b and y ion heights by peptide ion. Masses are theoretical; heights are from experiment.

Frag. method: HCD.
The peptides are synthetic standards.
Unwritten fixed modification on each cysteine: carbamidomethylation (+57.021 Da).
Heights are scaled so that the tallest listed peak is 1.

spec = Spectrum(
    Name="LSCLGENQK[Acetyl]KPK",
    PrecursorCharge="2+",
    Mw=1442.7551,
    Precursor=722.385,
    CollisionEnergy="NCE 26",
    moz=np.array([147.113, 201.123, 244.166, 361.154, 372.261, 474.238, 485.769, 542.311, 622.327, 660.302, 665.843, 670.425, 774.345, 784.468, 902.404, 913.510, 970.532, 1072.509, 1083.616, 1200.604, 1243.646]),
    ab=np.array([0.030, 0.050, 0.620, 0.300, 0.170, 0.070, 0.030, 0.080, 0.860, 0.020, 0.650, 0.080, 0.020, 0.220, 0.070, 0.150, 1.000, 0.160, 0.330, 0.180, 0.090]),
    ion=["y1", "b2", "y2", "b3", "y3", "b4", "y8^2", "y9^2", "y10^2", "b6", "y11^2", "y5", "b7", "y6", "b8", "y7", "y8", "b9", "y9", "b10", "y10"]
)

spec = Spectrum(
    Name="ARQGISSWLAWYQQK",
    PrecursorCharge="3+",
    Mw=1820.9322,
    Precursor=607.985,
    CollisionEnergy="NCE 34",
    moz=np.array([147.113, 228.146, 275.171, 307.174, 350.690, 356.204, 376.690, 403.230, 412.208, 413.226, 443.730, 468.751, 500.272, 526.310, 535.791, 566.293, 613.342, 628.830, 700.374, 752.373, 823.410, 886.453, 936.494, 999.537, 1070.574, 1122.573, 1256.653]),
    ab=np.array([0.120, 0.050, 0.260, 0.020, 0.020, 0.020, 0.060, 0.240, 0.050, 0.080, 0.080, 0.020, 0.040, 0.210, 0.020, 0.870, 0.240, 0.020, 0.720, 0.720, 1.000, 0.920, 0.240, 0.170, 0.230, 0.020, 0.020]),
    ion=["y1", "b2", "y2", "b6^2", "b7^2", "b3", "y5^2", "y3", "y6^2", "b4", "b8^2", "y7^2", "b9^2", "b5", "b10^2", "y4", "b6", "b11^2", "b7", "y5", "y6", "b8", "y7", "b9", "b10", "y8", "b11"]
)

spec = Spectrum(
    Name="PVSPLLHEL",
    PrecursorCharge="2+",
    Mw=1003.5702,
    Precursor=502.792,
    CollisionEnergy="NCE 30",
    moz=np.array([132.102, 197.128, 261.145, 284.160, 361.216, 372.724, 398.203, 404.732, 437.245, 494.297, 511.287, 607.381, 624.372, 721.424, 744.440, 808.456, 907.525]),
    ab=np.array([0.020, 0.840, 0.020, 0.470, 0.110, 0.200, 0.650, 0.040, 0.200, 0.100, 0.170, 0.140, 0.070, 0.500, 0.050, 1.000, 0.190]),
    ion=["y1", "b2", "y2", "b3", "y6^2", "b7^2", "y3", "y7^2", "b8^2", "b5", "y4", "b6", "y5", "y6", "b7", "y7", "y8"]
)

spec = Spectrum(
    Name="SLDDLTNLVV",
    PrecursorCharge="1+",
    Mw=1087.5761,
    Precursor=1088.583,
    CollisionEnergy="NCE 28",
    moz=np.array([201.123, 217.155, 316.150, 330.239, 431.177, 544.261, 545.329, 645.309, 759.352, 872.436, 971.504]),
    ab=np.array([0.050, 0.020, 0.040, 0.010, 0.180, 0.150, 0.020, 0.160, 0.230, 1.000, 0.190]),
    ion=["b2", "y2", "b3", "y3", "b4", "b5", "y5", "b6", "b7", "b8", "b9"]
)

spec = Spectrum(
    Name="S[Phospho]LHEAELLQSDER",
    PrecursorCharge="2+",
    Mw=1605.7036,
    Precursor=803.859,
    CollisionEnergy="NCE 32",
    moz=np.array([175.119, 304.162, 418.149, 419.188, 506.221, 547.191, 618.228, 634.279, 663.818, 720.360, 747.363, 860.447, 973.439, 989.490, 1060.527, 1101.498, 1189.570, 1303.557, 1326.628]),
    ab=np.array([0.140, 0.720, 0.150, 0.030, 0.140, 0.090, 0.040, 0.210, 0.620, 0.070, 0.290, 0.300, 0.020, 0.350, 0.800, 0.020, 1.000, 0.020, 0.030]),
    ion=["y1", "y2", "b3", "y3", "y4", "b4", "b5", "y5", "y11^2", "y12^2", "y6", "y7", "b8", "y8", "y9", "b9", "y10", "b11", "y11"]
)

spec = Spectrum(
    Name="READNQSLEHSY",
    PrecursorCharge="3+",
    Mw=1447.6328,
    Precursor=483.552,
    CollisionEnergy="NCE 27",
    moz=np.array([182.081, 236.611, 269.113, 286.151, 293.633, 324.653, 357.188, 357.662, 368.169, 401.178, 406.172, 432.198, 472.215, 535.215, 582.252, 586.258, 590.771, 634.287, 648.299, 714.317, 735.331, 801.349, 863.389]),
    ab=np.array([0.090, 0.060, 0.110, 0.150, 0.320, 0.070, 0.380, 0.130, 0.030, 0.070, 0.340, 0.020, 1.000, 0.460, 0.030, 0.520, 0.020, 0.030, 0.440, 0.190, 0.560, 0.070, 0.010]),
    ion=["y1", "b4^2", "y2", "b2", "b5^2", "y5^2", "b3", "b6^2", "y6^2", "b7^2", "y3", "y7^2", "b4", "y4", "y10^2", "b5", "b10^2", "b11^2", "y5", "b6", "y6", "b7", "y7"]
)

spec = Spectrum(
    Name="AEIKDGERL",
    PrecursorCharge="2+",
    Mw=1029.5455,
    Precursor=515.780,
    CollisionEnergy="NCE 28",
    moz=np.array([201.087, 288.203, 314.171, 359.198, 415.740, 417.246, 442.266, 450.233, 474.267, 480.261, 557.293, 589.294, 717.389, 743.357, 830.473]),
    ab=np.array([0.350, 0.030, 0.080, 0.340, 0.650, 0.010, 0.020, 0.050, 0.230, 0.090, 0.080, 1.000, 0.490, 0.010, 0.190]),
    ion=["b2", "y2", "b3", "y6^2", "y7^2", "y3", "b4", "b8^2", "y4", "y8^2", "b5", "y5", "y6", "b7", "y7"]
)

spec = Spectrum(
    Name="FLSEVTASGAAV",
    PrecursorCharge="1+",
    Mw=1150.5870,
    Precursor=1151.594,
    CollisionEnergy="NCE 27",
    moz=np.array([189.123, 261.160, 317.182, 348.192, 404.214, 475.251, 477.234, 576.299, 675.367, 677.350, 748.388, 835.420, 892.441, 963.478, 1034.515]),
    ab=np.array([0.050, 0.160, 0.050, 0.130, 0.140, 0.220, 0.570, 1.000, 0.110, 0.500, 0.530, 0.370, 0.340, 0.830, 0.480]),
    ion=["y2", "b2", "y4", "b3", "y5", "y6", "b4", "y7", "y8", "b6", "b7", "b8", "b9", "b10", "b11"]
)

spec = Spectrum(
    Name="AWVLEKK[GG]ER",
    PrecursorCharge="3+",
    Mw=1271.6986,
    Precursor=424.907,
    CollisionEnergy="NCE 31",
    moz=np.array([175.119, 258.124, 304.162, 337.701, 357.192, 402.222, 458.764, 508.298, 546.299, 601.338, 674.394, 803.437, 916.521, 1015.589]),
    ab=np.array([0.170, 0.490, 0.130, 0.220, 0.020, 0.290, 0.870, 1.000, 0.410, 0.080, 0.570, 0.960, 0.370, 0.030]),
    ion=["y1", "b2", "y2", "y4^2", "b3", "y5^2", "y6^2", "y7^2", "y3", "y8^2", "y4", "y5", "y6", "y7"]
)

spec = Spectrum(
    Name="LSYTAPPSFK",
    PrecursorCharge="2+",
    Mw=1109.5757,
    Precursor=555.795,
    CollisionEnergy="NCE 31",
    moz=np.array([147.113, 201.123, 288.163, 294.181, 381.213, 455.737, 465.234, 478.266, 575.319, 646.356, 747.404, 910.467, 997.499]),
    ab=np.array([0.030, 0.150, 0.020, 0.020, 0.020, 0.020, 0.010, 0.090, 1.000, 0.350, 0.430, 0.260, 0.210]),
    ion=["y1", "b2", "y5^2", "y2", "y3", "y8^2", "b4", "y4", "y5", "y6", "y7", "y8", "y9"]
)